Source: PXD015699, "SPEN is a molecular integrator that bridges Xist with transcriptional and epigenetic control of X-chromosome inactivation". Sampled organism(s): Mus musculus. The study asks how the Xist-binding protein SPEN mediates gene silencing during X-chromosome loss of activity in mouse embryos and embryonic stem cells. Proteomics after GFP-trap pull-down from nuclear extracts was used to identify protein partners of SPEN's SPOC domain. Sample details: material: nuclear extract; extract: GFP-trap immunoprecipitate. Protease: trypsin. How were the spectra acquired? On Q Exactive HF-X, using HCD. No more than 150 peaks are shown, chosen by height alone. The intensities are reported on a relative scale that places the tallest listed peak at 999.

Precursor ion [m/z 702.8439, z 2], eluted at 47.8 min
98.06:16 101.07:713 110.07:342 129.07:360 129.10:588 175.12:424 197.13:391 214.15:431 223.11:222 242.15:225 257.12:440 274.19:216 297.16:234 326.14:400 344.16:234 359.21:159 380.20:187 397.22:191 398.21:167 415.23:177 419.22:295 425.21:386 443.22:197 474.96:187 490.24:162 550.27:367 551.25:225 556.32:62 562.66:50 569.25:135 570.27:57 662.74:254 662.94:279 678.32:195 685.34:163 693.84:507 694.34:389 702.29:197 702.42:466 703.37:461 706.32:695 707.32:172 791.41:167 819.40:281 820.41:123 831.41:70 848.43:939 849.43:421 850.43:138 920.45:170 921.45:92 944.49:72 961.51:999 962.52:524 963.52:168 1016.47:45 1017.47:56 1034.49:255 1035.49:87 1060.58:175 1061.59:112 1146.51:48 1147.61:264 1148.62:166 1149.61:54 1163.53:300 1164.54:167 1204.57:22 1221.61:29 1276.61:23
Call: QLENTISEMSPR - secure
Modifications: none; Formula: C57H97N17O22S; Share of listed intensity explained: 31%; Cleavages seen: 9 of 11; Measured neutral mass: 1403.673 Da; Stretches of unproven order: S7-E8, S10-P11
Explained peaks: 101.07 -> a1 | 175.12 -> y1 | 214.15 -> a2 | 242.15 -> b2 | 359.21 -> y3 | 490.24 -> y4 | 569.25 -> b5-17 | 693.84 -> prec-18^2+ | 694.34 -> prec-18^2+ isotope | 706.32 -> y6 | 707.32 -> y6 isotope | 819.40 -> y7 | 820.41 -> y7 isotope | 920.45 -> y8 | 921.45 -> y8 isotope | 1017.47 -> y9-17 | 1034.49 -> y9 | 1035.49 -> y9 isotope | 1146.51 -> y10-17 | 1163.53 -> y10 | 1164.54 -> y10 isotope | 1276.61 -> y11
Another precursor seems to contribute: AGQSVIGLQMGTNK/2 at m/z 702.37, with 129.07 -> b2 | 257.12 -> b3 | 344.16 -> b4 | 419.22 -> y4 | 443.22 -> b5 | 550.27 -> y5 | 678.32 -> y6 | 791.41 -> y7 | 848.43 -> y8 | 961.51 -> y9 | 1060.58 -> y10 | 1147.61 -> y11